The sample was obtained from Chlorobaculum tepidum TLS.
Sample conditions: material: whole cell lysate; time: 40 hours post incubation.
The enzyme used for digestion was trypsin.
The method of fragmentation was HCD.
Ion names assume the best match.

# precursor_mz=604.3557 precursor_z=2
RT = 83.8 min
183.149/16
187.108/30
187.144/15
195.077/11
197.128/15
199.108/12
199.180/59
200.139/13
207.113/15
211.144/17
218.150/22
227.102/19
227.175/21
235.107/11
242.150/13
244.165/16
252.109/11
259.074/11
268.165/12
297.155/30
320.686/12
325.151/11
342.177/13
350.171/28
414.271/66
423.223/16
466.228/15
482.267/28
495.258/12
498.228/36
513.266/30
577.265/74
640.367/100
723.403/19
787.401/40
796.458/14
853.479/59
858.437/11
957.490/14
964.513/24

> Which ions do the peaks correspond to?
197.128 int VP
199.108 int PE-CO
199.180 a2
200.139 y2-H2O
218.150 y2
227.102 int PE
227.175 b2
242.150 int LQ
268.165 int PVA
320.686 y6^2
342.177 int QGGV
414.271 y4
423.223 int VPEP
482.267 y10-H2O^2
640.367 y6
796.458 y8
853.479 y9
964.513 y10-NH3

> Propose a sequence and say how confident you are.
ILQGGVPEPVAK, probability 99%